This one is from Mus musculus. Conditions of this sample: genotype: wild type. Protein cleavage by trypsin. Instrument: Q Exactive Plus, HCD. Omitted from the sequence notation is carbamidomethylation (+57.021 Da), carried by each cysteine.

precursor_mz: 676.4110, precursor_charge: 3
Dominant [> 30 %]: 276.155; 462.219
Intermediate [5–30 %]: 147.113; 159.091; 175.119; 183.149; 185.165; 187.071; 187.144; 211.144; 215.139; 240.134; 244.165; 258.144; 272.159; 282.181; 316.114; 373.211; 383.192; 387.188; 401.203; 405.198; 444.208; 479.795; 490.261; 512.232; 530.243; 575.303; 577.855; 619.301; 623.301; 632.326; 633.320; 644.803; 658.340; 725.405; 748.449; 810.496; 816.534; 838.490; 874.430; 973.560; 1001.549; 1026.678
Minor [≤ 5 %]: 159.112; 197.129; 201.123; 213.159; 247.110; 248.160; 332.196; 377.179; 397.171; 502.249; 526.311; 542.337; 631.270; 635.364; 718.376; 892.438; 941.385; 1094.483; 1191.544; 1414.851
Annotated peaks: 147.113 [y1], 244.165 [y2], 816.534 [y7], 1026.678 [y9], 526.311 [b4], 725.405 [b6], 838.490 [b7], 1001.549 [b8], 810.496 [a7], 973.560 [a8]
Matches:
- RLQQAQLYPIAIFIKPK (probable, 90%)
Mods: none | Error: +1.0 ppm | Share of listed intensity explained: 14% | Backbone bonds with an ion: 7 of 16 | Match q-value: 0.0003 | From protein: Disks large homolog 3 (Dlg3, P70175) | Species: Mus musculus | Measured neutral mass: 2026.211 Da | Residues whose order the peaks leave open: R1-Q4, A5-Q6, P9-I10, A11-K15